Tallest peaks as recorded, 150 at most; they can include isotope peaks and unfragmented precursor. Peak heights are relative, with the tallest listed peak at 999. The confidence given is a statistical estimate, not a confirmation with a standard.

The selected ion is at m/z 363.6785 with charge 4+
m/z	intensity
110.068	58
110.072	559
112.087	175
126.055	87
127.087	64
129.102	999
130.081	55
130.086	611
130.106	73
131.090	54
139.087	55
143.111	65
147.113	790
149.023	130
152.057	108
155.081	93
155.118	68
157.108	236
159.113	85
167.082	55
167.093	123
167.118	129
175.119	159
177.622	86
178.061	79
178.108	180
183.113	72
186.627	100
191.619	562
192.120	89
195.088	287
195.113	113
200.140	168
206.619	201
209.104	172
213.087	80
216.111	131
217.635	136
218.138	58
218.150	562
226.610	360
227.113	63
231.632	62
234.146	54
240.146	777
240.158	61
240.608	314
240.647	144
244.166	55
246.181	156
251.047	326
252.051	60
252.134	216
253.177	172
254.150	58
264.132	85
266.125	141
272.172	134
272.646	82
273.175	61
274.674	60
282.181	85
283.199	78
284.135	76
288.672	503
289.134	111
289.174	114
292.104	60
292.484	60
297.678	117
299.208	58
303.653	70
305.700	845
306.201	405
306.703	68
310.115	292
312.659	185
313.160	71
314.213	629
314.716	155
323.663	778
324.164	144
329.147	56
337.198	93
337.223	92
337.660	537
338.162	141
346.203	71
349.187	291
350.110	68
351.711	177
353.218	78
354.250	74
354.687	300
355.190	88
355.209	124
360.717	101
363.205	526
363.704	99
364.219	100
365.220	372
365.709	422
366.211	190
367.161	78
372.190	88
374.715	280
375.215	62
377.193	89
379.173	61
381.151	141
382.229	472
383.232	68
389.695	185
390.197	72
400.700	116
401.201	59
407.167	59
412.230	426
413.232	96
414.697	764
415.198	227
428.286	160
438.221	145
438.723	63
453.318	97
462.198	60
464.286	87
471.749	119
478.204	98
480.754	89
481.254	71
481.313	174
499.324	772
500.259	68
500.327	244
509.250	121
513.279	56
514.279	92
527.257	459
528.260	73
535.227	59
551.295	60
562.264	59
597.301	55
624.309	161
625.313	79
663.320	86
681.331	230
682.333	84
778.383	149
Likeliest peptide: RRS(+79.97)PPPGPDGHAK [secure, 99%]
Molecular formula: C58H95N22O20P; Theoretical neutral mass: 1450.6831 Da; Error: +1.3 ppm; Share of listed intensity explained: 57%; Protein's organism: Homo sapiens; Stretches of unproven order: none
Assigned peaks:
mz,ion
129.102,y1-H2O
147.113,y1
240.146,b4-H3PO4^2+
414.697,b7^2+
130.086,y1-NH3
218.150,y2
191.619,b3-H3PO4^2+
110.072,imm. H
337.660,b5^2+
288.672,b5-H3PO4^2+
382.229,b3-H3PO4
527.257,y5
412.230,y4
365.709,b7-H3PO4^2+
240.608,b3^2+
310.115,DGH internal
349.187,PPPG internal
195.088,GH internal
157.108,b2^2+
681.331,y7
415.198,b7^2+ isotope
252.134,PPG internal
206.619,y4^2+
366.211,b7-H3PO4^2+ isotope
312.659,y6^2+
389.695,y8^2+
178.108,y3^2+
112.087,imm. R-NH3
209.104,HA internal
200.140,y2-H2O
624.309,y6
778.383,y8
438.221,y9^2+
240.647,b4-H3PO4^2+ isotope
266.125,GHA internal
338.162,b5^2+ isotope
381.151,DGHA internal
167.118,PP-CO internal
355.209,y3
167.093,GH-CO internal
509.250,y5-H2O
471.749,b9-H3PO4^2+
289.174,b5-H3PO4^2+ isotope
195.113,PP internal
289.134,b4^2+
478.204,PDGHA internal
413.232,y4 isotope
337.198,b6-H3PO4^2+
155.081,PG internal
192.120,b3-H3PO4^2+ isotope
663.320,y7-H2O
264.132,y5^2+
682.333,y7 isotope
213.087,PD internal
625.313,y6 isotope
367.161,PGPD internal
130.106,y1-H2O isotope
528.260,y5 isotope
390.197,y8^2+ isotope
313.160,y6^2+ isotope
303.653,y6-H2O^2+
500.259,b10-H3PO4^2+
383.232,b3-H3PO4 isotope
127.087,PG-CO internal
438.723,y9^2+ isotope
292.484,y9^3+
462.198,b3-H2O
407.167,PDGH internal
329.147,b5-NH3^2+
131.090,y1-NH3 isotope

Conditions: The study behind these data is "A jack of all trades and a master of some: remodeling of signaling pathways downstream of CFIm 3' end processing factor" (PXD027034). The origin of the sample is Homo sapiens. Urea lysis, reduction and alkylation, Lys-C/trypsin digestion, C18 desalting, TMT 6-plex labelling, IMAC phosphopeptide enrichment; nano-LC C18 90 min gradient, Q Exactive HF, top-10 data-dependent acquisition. Conditions of this sample: material: cultured cells (cell line). Data were collected on Q Exactive HF.